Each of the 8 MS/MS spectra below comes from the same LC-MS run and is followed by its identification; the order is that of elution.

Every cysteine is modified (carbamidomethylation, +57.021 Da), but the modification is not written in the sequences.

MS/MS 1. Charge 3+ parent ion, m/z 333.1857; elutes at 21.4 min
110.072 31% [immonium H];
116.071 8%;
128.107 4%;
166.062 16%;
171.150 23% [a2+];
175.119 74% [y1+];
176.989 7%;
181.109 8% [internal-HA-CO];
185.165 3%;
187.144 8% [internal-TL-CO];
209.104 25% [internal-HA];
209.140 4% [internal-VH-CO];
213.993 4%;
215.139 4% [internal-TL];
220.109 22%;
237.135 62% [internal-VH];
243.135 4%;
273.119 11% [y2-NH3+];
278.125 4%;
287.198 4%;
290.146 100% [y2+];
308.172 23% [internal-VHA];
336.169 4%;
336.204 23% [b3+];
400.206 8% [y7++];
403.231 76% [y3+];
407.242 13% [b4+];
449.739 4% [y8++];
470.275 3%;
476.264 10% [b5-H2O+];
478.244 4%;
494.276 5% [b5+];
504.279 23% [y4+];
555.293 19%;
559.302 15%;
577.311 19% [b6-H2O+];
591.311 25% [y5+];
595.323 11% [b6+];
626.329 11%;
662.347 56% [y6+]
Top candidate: VVHASTLDR (prob. 99%)

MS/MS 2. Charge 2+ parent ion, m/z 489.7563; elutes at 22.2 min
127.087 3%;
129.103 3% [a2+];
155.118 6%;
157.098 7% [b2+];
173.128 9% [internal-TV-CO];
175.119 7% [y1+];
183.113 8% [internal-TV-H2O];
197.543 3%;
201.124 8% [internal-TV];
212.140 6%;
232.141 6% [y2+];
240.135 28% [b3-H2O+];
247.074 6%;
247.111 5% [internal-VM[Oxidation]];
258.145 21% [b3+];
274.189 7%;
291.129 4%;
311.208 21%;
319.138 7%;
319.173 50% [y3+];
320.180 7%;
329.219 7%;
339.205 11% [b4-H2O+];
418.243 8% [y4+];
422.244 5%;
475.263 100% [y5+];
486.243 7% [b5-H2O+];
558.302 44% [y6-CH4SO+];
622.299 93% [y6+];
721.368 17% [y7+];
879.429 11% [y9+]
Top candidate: VGTVM[Oxidation]GVSGR (prob. 99%)

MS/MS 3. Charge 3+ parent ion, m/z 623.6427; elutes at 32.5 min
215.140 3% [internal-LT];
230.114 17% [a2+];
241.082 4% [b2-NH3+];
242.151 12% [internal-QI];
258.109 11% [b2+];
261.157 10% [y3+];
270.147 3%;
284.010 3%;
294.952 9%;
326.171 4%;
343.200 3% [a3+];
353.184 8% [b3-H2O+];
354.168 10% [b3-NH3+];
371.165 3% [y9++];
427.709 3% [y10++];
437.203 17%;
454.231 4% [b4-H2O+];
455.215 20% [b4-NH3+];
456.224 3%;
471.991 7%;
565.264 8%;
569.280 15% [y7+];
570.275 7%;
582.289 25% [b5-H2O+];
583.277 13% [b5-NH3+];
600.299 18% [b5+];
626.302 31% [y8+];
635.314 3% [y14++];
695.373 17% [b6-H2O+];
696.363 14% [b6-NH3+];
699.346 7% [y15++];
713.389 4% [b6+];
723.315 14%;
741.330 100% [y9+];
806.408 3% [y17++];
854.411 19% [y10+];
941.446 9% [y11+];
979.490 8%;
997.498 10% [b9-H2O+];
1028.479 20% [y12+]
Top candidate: QELTQIQSSLN[Deamidated]GGGGHGGK (prob. 99%)

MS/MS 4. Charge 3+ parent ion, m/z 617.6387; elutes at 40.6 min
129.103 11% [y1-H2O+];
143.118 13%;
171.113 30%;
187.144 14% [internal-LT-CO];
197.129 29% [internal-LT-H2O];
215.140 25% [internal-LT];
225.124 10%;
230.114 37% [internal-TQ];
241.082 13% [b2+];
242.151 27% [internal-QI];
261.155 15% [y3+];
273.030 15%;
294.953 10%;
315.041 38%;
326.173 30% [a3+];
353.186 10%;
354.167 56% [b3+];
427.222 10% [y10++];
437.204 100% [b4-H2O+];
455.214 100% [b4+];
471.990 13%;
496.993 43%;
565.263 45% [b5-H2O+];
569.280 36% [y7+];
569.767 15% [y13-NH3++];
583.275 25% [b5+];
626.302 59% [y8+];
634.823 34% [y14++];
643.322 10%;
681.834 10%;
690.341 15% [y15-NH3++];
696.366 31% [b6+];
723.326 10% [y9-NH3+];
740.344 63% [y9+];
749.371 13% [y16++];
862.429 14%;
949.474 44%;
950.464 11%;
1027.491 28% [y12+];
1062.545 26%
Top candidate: [Gln->pyro-Glu]-QELTQIQSSLNGGGGHGGK (prob. 99%)

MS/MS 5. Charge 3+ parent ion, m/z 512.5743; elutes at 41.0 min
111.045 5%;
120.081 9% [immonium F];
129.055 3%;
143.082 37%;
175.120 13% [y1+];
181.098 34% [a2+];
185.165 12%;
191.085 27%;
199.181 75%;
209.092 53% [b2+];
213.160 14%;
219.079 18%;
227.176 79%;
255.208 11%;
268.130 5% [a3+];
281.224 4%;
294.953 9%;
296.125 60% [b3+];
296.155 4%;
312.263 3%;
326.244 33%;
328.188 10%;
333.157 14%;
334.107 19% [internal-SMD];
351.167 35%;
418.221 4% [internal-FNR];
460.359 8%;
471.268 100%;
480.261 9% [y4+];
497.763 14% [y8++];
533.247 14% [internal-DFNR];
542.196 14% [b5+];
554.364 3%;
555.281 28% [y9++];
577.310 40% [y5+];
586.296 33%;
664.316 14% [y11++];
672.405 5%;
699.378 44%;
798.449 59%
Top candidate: [Gln->pyro-Glu]-QPSMDFNRPGTFR (prob. 99%)

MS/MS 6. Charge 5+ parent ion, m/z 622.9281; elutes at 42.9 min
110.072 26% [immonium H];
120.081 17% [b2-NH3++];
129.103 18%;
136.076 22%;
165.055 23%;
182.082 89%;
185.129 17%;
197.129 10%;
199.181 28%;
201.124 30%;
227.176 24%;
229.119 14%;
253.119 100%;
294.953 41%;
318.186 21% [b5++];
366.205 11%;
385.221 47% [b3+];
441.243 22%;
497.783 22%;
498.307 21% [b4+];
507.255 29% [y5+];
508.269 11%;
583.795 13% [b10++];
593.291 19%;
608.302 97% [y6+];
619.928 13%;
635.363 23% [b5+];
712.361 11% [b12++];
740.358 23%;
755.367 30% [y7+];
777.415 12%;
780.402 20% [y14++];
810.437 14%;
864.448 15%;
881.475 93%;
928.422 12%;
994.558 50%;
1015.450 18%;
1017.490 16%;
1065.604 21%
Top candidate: RVEIHLESSDKEKPVMLLNHFTSSSAR (prob. 90%)

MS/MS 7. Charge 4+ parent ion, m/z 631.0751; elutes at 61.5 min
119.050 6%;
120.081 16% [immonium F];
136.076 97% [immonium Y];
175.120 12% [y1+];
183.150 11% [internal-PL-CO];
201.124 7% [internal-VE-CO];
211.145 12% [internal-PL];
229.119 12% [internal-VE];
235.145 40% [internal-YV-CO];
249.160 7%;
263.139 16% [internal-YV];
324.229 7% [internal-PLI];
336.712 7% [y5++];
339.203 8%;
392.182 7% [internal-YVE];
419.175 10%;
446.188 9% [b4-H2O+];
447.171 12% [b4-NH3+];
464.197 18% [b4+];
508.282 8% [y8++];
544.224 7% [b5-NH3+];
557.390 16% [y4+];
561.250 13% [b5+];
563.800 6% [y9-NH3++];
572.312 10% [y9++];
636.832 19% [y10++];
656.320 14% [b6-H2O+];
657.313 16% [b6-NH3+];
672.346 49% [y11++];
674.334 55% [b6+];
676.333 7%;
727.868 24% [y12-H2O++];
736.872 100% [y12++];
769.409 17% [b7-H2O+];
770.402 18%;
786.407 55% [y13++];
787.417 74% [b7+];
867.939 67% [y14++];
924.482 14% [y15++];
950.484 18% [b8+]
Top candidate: QMGFPLIYVEAEQVEDDRLLR (prob. 99%)

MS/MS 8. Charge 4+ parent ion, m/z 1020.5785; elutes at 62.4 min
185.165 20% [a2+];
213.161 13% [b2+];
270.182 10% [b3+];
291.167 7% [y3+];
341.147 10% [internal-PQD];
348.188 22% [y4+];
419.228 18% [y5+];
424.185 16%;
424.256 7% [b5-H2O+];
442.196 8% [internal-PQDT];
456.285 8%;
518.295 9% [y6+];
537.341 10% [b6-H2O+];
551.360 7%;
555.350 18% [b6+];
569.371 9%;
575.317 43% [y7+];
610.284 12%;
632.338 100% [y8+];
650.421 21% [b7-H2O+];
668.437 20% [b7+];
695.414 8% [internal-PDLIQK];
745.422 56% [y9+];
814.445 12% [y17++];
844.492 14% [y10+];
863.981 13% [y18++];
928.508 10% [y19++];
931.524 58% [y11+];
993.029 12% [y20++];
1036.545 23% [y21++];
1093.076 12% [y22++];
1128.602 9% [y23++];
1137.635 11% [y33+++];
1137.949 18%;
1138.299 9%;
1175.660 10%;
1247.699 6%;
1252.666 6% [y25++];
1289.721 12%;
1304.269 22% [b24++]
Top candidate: VLGATLLPDLIQKVLTFALSEEVRPQDTVSVIGGVAGGSK picked at isotope +1 (prob. 90%)

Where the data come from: Sample source (organism): Homo sapiens. Cleaved with trypsin. Acquired with HCD fragmentation.